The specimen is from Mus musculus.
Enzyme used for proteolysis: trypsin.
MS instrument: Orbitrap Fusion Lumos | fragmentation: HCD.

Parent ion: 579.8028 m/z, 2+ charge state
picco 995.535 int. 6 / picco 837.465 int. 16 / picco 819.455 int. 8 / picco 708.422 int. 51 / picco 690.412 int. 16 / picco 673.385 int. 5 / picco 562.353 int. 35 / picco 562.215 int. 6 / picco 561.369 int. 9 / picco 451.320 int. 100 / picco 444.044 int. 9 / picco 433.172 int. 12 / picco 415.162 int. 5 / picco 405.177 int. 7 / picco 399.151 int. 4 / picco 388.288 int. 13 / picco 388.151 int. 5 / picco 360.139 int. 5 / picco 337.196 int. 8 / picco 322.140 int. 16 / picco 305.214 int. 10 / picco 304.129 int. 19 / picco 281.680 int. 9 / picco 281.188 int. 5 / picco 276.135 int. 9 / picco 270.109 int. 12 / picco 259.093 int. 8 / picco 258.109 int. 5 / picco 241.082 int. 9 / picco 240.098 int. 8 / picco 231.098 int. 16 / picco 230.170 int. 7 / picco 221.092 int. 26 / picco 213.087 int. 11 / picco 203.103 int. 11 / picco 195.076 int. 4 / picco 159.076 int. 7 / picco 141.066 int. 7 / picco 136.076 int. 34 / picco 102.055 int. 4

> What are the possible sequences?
{"YGTEEQK[TMTpro]": "secure"}

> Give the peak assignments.
102.055: immonium E, 136.076: immonium Y, 141.066: internal GT-H2O, 159.076: internal GT, 203.103: internal TE-CO, 213.087: internal TE-H2O, 221.092: b2, 231.098: internal TE, 240.098: internal EQ-H2O, 241.082: internal EE-H2O, 258.109: internal EQ, 259.093: internal EE, 304.129: b3-H2O, 305.214: tag ion, 322.140: b3, 360.139: internal TEE, 433.172: b4-H2O, 451.320: y1, 561.369: y2-H2O, 562.215: b5-H2O, 562.353: y2-NH3, 690.412: y3-H2O, 708.422: y3, 819.455: y4-H2O, 837.465: y4, 995.535: y6

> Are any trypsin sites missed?
No.